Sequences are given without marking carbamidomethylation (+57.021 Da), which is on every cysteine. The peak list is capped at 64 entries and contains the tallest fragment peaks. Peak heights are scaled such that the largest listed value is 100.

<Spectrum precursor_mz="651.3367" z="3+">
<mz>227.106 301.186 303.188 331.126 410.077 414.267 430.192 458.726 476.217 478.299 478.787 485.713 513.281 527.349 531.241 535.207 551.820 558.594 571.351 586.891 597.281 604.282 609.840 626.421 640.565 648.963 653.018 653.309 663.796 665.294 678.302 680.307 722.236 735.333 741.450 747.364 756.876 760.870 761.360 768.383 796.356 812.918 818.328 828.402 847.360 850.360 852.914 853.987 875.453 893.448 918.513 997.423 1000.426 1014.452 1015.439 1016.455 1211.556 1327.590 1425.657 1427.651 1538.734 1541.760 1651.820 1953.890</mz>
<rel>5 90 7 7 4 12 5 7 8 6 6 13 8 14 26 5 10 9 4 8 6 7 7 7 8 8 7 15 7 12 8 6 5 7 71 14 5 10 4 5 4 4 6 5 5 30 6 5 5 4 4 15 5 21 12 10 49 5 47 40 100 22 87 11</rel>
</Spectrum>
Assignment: HMYVFGDFK[hydroxyisobutyryl]DVLIPGK (confidence 0.90)
Calculated monoisotopic mass: 1950.9914 Da
Bond coverage: 10 of 15
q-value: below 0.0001
Protein: Endoplasmic reticulum resident protein 44 (Erp44, Q9D1Q6)
Residues: 328-343
Taxon: Mus musculus
Neutral mass: 1950.988 Da
Annotation: 1538.734 b12; 301.186 y3; 1651.820 b13; 741.450 y7; 1211.556 b9; 1425.657 b11; 850.360 b7; 531.241 b4; 997.423 b8; 527.349 y5; 414.267 y4; 760.870 b12-H2O++; 551.820 y9++; 678.302 b5; 626.421 y6; 735.333 b6; 663.796 b10++; 478.299 y8++; 597.281 b9-H2O++; 761.360 b12-NH3++

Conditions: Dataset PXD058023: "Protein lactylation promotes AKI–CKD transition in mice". Organism(s): Mus musculus. Sample details: material: kidney. The proteins had been digested by trypsin. Acquired on timsTOF Pro. Fragment m/z values are singly charged equivalents where a charge could be assigned, and as recorded otherwise.